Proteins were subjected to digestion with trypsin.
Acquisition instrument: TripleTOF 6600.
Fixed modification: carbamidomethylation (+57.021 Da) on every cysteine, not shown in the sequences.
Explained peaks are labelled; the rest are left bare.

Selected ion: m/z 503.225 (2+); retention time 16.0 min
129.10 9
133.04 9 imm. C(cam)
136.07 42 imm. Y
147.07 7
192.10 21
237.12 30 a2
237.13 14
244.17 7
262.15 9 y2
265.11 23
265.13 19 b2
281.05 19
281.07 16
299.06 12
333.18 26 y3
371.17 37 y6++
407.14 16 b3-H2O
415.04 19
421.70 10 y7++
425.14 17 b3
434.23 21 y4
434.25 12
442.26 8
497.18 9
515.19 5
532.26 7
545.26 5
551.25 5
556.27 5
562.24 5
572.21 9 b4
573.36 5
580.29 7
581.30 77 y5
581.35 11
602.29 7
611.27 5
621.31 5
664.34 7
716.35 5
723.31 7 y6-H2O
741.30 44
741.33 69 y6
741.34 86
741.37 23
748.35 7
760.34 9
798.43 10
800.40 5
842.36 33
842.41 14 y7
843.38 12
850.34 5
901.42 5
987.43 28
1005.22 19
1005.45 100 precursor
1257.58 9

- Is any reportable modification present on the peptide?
  No reportable modification.

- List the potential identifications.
  YTCFTASR
Confidence in the match: confident
Close rivals: none close

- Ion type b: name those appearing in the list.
  b2, b3 and b4.

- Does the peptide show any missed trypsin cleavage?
  Count: 0.